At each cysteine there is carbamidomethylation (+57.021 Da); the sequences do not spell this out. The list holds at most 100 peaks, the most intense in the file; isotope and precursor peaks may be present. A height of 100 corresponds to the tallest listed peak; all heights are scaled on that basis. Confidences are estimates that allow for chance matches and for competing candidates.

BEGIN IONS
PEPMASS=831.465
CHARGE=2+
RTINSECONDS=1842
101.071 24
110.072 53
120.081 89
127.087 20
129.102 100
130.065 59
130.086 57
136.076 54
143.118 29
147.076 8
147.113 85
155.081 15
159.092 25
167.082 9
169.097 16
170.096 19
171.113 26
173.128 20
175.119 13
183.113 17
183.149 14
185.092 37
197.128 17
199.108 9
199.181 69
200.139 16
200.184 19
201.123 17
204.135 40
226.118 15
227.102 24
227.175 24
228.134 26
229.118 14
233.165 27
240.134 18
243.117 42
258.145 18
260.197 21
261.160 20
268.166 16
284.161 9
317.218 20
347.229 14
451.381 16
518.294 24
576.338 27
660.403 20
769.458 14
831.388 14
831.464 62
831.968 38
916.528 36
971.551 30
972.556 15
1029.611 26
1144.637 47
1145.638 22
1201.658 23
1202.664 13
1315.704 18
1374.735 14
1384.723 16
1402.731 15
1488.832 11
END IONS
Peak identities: 147.113: y1, 260.197: y2, 347.229: y3, 518.294: y5, 171.113: b2, 258.145: b3, 769.458: b7, 916.528: b8, 1029.611: b9, 1144.637: b10, 1201.658: b11, 1315.704: b12, 1402.731: b13, 129.102: y1-H2O, 130.086: y1-NH3, 240.134: b3-H2O, 1384.723: b13-H2O, 143.118: a2, 1374.735: a13, 831.464: prec 2+, 120.081: Imm-F, 831.968: prec 2+ iso1, 1145.638: b10 iso1, 1202.664: b11 iso1
Matches:
1. LGSLRELFLDGNSIK (prob. 0.99)
Formula: C74H124N20O23 | Share of listed intensity explained: 46% | Bonds covered: 10 of 14 | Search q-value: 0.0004 | Protein match: Carboxypeptidase N subunit 2 (CPN2, A0A9L0SFU2) | Protein's organism: Equus caballus | Measured neutral mass: 1660.915 Da

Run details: The biological source of the sample is Equus caballus. Synovial fluid from horses with varying osteoarthritis severity was analysed by label-free proteomics, both native and after ProteoMiner depletion. The study aims to find protein markers that stratify osteoarthritis severity. Sample conditions: material: synovial fluid; extract: ProteoMiner depleted. Protease used: trypsin. Spectrometer: Q Exactive.